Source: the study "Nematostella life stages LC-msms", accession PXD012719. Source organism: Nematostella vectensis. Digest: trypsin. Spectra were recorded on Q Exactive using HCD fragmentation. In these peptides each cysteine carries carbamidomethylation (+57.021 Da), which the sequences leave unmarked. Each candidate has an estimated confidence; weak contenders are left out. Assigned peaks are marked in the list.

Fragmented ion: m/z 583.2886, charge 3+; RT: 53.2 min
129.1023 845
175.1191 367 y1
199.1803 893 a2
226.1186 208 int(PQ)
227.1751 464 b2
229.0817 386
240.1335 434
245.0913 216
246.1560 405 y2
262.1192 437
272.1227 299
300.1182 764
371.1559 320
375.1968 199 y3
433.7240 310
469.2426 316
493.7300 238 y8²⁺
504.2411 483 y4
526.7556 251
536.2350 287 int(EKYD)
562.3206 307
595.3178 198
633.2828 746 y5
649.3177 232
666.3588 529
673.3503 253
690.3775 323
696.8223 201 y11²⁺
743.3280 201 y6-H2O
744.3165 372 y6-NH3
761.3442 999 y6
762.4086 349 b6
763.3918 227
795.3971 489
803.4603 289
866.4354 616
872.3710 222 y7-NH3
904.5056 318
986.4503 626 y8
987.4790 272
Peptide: ILEKYDPQQEEEAR (prob. 99%)
PTMs: none
Calculated mass: 1746.8424 Da
Error: +0.9 ppm
Protein's organism: Nematostella vectensis
Order not fixed by the main ion series: K4-D6, P7-Q8